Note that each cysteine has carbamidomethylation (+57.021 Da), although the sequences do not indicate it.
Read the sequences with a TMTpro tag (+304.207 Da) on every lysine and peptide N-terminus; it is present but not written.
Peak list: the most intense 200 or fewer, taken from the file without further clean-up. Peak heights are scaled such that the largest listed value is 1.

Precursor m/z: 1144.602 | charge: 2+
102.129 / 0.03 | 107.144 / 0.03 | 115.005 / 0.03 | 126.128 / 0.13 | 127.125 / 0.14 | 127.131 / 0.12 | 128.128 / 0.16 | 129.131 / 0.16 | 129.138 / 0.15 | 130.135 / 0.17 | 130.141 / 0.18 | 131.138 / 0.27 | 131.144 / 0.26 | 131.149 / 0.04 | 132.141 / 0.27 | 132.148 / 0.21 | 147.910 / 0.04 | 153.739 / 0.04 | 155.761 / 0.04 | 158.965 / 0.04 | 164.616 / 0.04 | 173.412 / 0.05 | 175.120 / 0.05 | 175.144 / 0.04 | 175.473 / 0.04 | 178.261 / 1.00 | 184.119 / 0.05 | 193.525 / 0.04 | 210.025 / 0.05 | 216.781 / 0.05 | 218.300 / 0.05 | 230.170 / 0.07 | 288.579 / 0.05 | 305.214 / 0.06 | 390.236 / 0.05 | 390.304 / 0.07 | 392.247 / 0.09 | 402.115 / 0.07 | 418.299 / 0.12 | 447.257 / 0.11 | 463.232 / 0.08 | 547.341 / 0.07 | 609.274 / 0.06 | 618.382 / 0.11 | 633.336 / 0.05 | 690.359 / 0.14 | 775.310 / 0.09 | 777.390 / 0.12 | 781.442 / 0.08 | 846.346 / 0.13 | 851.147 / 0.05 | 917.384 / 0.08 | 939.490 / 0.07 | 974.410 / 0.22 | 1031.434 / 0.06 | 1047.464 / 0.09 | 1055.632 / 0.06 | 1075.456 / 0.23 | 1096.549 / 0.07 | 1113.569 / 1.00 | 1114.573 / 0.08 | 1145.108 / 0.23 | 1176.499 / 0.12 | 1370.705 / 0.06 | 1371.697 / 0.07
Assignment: LEAYHTQTTPLVEYYR (very likely)
PTMs: only the fixed ones
Share of listed intensity explained: 37%
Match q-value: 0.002
Protein match: Adenylate kinase 2, mitochondrial (Ak2, Q9WTP6)
Position in protein: 187-202
Precursor neutral mass: 2287.189 Da
What each peak is:
  126.128 reporter
  127.125 reporter
  127.131 reporter
  128.128 reporter
  129.131 reporter
  129.138 reporter
  130.135 reporter
  130.141 reporter
  131.138 reporter
  131.144 reporter
  131.149 reporter
  132.141 reporter
  132.148 reporter
  175.120 y1
  305.214 intact tag
  390.304 a1
  418.299 b1
  547.341 b2
  618.382 b3
  781.442 b4
  939.490 y7
  1370.705 y11

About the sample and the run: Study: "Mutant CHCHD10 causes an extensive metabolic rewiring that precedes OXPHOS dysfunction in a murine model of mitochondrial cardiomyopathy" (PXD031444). The sample under study is from Mus musculus. Sample details: material: heart. Protease used: trypsin. Acquisition: HCD on Orbitrap Fusion Lumos.